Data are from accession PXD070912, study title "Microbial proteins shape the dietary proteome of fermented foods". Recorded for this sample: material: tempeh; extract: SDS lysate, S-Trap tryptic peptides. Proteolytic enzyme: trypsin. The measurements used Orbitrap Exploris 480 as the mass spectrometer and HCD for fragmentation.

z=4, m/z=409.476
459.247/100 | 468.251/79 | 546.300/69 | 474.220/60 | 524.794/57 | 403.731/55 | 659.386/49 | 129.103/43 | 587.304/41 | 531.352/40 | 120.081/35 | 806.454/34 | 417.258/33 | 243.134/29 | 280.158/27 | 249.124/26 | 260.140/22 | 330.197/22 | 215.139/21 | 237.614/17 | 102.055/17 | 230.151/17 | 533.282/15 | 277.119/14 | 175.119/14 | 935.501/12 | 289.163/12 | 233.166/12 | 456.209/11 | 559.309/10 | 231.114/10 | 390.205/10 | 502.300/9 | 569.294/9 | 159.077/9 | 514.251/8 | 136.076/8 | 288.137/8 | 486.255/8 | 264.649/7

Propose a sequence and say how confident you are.
1) TKEDIIEFIEKNR - very strong

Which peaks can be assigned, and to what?
m/z 459.247: y7-H2O^2
m/z 468.251: y7^2
m/z 546.300: y4
m/z 474.220: b4
m/z 524.794: y8^2
m/z 403.731: y6^2
m/z 659.386: y5
m/z 587.304: b5
m/z 120.081: Imm-F
m/z 806.454: y6
m/z 417.258: y3
m/z 243.134: internal-IE
m/z 249.124: internal-EF-CO
m/z 330.197: y5^2
m/z 215.139: internal-IE-CO
m/z 237.614: b4^2
m/z 102.055: Imm-E
m/z 230.151: b2
m/z 277.119: internal-EF
m/z 175.119: y1
m/z 935.501: y7
m/z 289.163: y2
m/z 456.209: b4-H2O
m/z 559.309: a5
m/z 390.205: internal-IEF
m/z 569.294: b5-H2O
m/z 486.255: internal-KEDI
m/z 264.649: y4-H2O^2